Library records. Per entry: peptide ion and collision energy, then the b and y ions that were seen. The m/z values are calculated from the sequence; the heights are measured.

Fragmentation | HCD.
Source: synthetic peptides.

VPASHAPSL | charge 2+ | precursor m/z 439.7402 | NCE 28
132.10|0.04 y1
197.13|0.04 b2
219.13|0.03 y2
316.19|0.16 y3
374.19|0.02 b8++
387.22|0.04 y4
390.21|1.00 y8++
492.26|0.02 b5
524.28|0.01 y5
563.29|0.07 b6
611.31|0.03 y6
682.35|0.12 y7
747.38|0.02 b8
779.40|0.21 y8

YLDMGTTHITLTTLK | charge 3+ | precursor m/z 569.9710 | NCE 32
147.11|0.24 y1
260.20|0.12 y2
277.15|0.22 b2
361.24|0.08 y3
392.18|0.16 b3
462.29|0.09 y4
463.79|0.15 y8++
514.31|0.12 y9++
564.83|0.06 y10++
575.38|0.05 y5
593.35|0.36 y11++
658.87|0.39 y12++
676.42|0.25 y6
716.38|1.00 y13++
772.92|0.26 y14++
789.51|0.17 y7
926.57|0.18 y8
1027.61|0.09 y9
1128.66|0.03 y10
1185.68|0.09 y11

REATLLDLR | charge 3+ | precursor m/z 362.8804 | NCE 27
175.12|0.23 y1
258.66|0.03 y4++
286.15|0.05 b2
288.20|1.00 y2
357.19|0.12 b3
400.22|0.03 b7++
403.23|0.62 y3
458.24|0.60 b4
516.31|0.43 y4
571.32|0.50 b5
629.40|0.07 y5

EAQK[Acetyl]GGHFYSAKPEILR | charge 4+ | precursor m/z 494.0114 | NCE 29
175.12|0.05 y1
201.09|0.03 b2
314.19|0.46 y5++
378.24|0.05 y6++
401.29|0.09 y3
454.25|0.14 y11+++
457.28|0.11 y8++
473.26|0.07 y12+++
492.26|1.00 y13+++
530.33|0.09 y4
538.81|0.14 y9++
548.97|0.58 y14+++
591.65|0.02 y15+++
612.34|0.18 y10++
615.33|0.02 y16+++
627.38|0.75 y5
709.38|0.02 y12++
737.89|0.12 y13++
755.48|0.02 y6
822.95|0.04 y14++
826.51|0.01 y7
913.55|0.04 y8

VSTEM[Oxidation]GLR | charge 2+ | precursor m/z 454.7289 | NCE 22
175.12|0.08 y1
187.11|0.50 b2
311.15|0.02 y5++
345.22|0.14 y3
361.68|0.48 y6++
405.19|0.25 y7++
417.20|0.03 b4
492.26|0.24 y4
564.23|0.02 b5
621.30|0.29 y5
722.35|1.00 y6
734.34|0.01 b7
809.38|0.82 y7

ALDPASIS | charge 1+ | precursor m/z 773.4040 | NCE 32
185.13|0.18 b2
219.13|0.04 y2
300.16|0.50 b3
306.17|0.07 y3
377.20|0.02 y4
397.21|0.22 b4
468.25|0.31 b5
474.26|1.00 y5
555.28|0.65 b6
589.28|0.05 y6
668.36|0.36 b7